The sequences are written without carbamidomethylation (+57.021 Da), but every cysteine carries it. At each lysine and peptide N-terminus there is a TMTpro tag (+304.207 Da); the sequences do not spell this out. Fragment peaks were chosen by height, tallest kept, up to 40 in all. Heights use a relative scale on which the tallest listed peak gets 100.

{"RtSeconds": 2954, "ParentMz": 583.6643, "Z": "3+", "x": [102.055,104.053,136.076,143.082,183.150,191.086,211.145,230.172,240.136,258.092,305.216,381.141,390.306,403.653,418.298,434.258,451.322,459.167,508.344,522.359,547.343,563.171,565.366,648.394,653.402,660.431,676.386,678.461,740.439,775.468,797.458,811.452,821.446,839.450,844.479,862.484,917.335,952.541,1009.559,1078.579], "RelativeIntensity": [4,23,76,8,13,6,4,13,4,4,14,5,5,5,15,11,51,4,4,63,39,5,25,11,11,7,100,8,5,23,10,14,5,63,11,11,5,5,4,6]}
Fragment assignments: 451.32: y1; 522.36: y2; 653.40: y3; 740.44: y4; 797.46: y5; 418.30: b1; 547.34: b2; 676.39: b3; 839.45: b4; 952.54: b5; 1009.56: b6; 821.45: b4-H2O; 1078.58: b7-H2O; 390.31: a1; 648.39: a3; 811.45: a4; 102.06: immonium E; 104.05: immonium M; 136.08: immonium Y; 305.22: intact tag
Top candidate: LEEYLGSMAK
Chance of being right: 99%
Not ruled out: none close
Modified residues: only the fixed ones | Molecular formula: C66[13C]14H131N13[15N]4O23S | Bond coverage: 9 of 9 | Residues whose order the peaks leave open: none

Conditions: This sample is of Mus musculus origin. The sample: material: medial prefrontal cortex. Protease: trypsin. Instrument = Orbitrap Fusion Lumos.